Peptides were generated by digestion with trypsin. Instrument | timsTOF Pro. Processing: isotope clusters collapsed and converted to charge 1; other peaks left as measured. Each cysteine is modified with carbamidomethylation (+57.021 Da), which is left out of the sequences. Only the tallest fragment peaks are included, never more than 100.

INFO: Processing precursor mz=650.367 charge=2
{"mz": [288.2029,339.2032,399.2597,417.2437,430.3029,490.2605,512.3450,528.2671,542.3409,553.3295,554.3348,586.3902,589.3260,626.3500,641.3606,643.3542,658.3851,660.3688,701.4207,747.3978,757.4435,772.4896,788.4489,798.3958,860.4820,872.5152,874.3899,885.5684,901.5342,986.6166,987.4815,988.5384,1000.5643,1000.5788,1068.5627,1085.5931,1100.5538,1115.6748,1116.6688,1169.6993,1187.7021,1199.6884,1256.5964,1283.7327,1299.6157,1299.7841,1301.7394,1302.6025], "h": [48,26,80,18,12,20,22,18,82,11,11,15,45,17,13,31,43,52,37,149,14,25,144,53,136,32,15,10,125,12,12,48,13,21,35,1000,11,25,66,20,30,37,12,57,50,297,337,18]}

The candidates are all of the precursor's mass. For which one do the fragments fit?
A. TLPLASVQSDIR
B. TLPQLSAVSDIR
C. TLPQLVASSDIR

B. Count the b and y ions that match: 4 for A, 9 for B and 7 for C.

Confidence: confident, 99%
What each peak is:
* 288.2029 = y2
* 339.2032 = int(LPQ)
* 490.2605 = y4
* 553.3295 = b5
* 589.3260 = y5
* 641.3606 = prec-H2O++
* 660.3688 = y6
* 747.3978 = y7
* 860.4820 = y8
* 988.5384 = y9
* 1068.5627 = y10-NH3
* 1085.5931 = y10